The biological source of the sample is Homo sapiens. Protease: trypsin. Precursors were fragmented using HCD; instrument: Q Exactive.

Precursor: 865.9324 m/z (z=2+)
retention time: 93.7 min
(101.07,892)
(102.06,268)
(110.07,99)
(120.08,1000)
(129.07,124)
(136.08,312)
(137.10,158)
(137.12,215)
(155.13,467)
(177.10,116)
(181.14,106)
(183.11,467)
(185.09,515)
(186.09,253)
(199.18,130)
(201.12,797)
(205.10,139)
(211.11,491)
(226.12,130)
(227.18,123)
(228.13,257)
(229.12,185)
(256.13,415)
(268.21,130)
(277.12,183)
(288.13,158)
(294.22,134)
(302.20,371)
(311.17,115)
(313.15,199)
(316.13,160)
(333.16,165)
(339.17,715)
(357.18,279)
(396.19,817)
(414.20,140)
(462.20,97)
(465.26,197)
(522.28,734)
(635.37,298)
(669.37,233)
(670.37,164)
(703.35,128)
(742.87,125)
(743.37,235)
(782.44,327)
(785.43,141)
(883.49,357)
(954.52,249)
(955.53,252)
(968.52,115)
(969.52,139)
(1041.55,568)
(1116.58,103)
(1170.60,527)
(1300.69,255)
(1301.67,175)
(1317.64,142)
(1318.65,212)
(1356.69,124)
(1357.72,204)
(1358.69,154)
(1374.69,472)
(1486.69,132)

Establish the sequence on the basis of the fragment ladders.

Given a precursor m/z of 865.9324 and a charge of 2+, the neutral mass equals 1729.850 Da.

y ladder, starting at 19.018 for water plus a proton, read from the C-terminus:
y1 155.13: +136.11 = K(+8.01)
y2 302.20: +147.07 = F
y3 465.26: +163.06 = Y
y4 522.28: +57.02 = G
y5 635.37: +113.09 = L/I
y6 782.44: +147.07 = F
y7 883.49: +101.05 = T
y8 954.52: +71.03 = A
y9 1041.55: +87.03 = S
y10 1170.60: +129.05 = E
y12 1374.69: +204.09 = maybe F + G; order not shown
Final y -> MH+: 356.17 = a gap, not read here

b ladder from the N-terminus, baseline proton = 1.007:
b2 229.12: +228.11 = maybe D + L/I, or E + V, or M + P; order not shown
b3 357.18: +128.06 = Q
b4 414.20: +57.02 = G

Between the cleavages of b 414.20 and y 1170.60, by the precursor mass: 147.06 = F

So far the sequence reads (228.11 Da)QGFESATFLGYFK(+8), with masses in place of the unread parts. L = Leu or Ile.

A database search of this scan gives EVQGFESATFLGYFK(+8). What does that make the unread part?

EV accounts for the 228.11 gap (calc. 228.111).
Total: 1729.844 Da calculated, 1729.850 Da from the precursor.

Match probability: 0.99
Fragment annotation: 101.07 -> Imm-Q | 102.06 -> a1 | 120.08 -> Imm-F | 136.08 -> Imm-Y | 137.12 -> y1-H2O | 155.13 -> y1 | 177.10 -> internal GF-CO | 186.09 -> internal QG | 201.12 -> a2 | 205.10 -> internal GF | 211.11 -> b2-H2O | 228.13 -> internal VQ | 229.12 -> b2 | 277.12 -> internal FE | 302.20 -> y2 | 333.16 -> internal QGF | 339.17 -> b3-H2O | 357.18 -> b3 | 396.19 -> b4-H2O | 414.20 -> b4 | 462.20 -> internal QGFE | 465.26 -> y3 | 522.28 -> y4 | 635.37 -> y5 | 742.87 -> y13-H2O^2 | 782.44 -> y6 | 883.49 -> y7 | 954.52 -> y8 | 955.53 -> y8 M+1 | 1041.55 -> y9 | 1170.60 -> y10 | 1356.69 -> y12-H2O | 1374.69 -> y12